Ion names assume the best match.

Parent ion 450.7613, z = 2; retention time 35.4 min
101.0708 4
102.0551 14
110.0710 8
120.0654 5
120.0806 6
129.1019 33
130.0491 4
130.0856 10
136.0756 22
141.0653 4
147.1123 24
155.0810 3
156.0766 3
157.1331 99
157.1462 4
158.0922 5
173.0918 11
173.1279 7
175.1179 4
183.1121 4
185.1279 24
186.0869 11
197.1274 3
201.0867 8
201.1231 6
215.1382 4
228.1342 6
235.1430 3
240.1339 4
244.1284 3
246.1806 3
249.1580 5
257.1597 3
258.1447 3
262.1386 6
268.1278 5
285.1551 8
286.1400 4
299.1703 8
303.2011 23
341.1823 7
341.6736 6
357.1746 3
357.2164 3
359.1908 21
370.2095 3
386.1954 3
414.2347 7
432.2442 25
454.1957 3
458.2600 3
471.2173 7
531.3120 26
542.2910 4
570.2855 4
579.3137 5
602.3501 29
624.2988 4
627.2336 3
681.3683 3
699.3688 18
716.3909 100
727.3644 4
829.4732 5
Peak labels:
147.1123  y(1) +K
246.1806  y(2) +V
303.2011  y(3) +G
432.2442  y(4) +E
531.3120  y(5) +V
602.3501  y(6) +A
716.3909  y(7) +N
829.4732  y(8) +L
185.1279  b(2) +AL
299.1703  b(3) +N
370.2095  b(4) +A
129.1019  y(1)-H2O
130.0856  y(1)-NH3
414.2347  y(4)-H2O
699.3688  y(7)-NH3
157.1331  a(2)
158.0922  int(NA-CO)
186.0869  int(NA)
228.1342  int(LN)
268.1278  int(VEG-H2O)
285.1551  int(NAV)
286.1400  int(VEG)
357.1746  int(AVEG)
102.0551  immonium E
Likeliest peptide: ALNAVEGVK
Probability correct: 0.99
Mods: none
Elemental formula: C39H69N11O13
Mass error: +0.5 ppm
Matched intensity: 70%
From protein: Copper-exporting P-type ATPase (GXM18_23625, A0ABX6JHA8)
Position in protein: 818-826
Taxon: Blautia producta
Observed mass: 899.508 Da
Stretches of unproven order: none

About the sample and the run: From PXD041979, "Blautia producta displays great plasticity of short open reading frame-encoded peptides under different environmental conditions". Taxon: Blautia producta ATCC 27340 = DSM 2950. Experimental condition: strain: DSM 2950; genome: CP039126; material: cells; time: exponential phase; medium: YCFA; extract: low-molecular-weight fraction, basic depletion (ACN/TEAB). Digestion was done with trypsin. Fragmentation = HCD.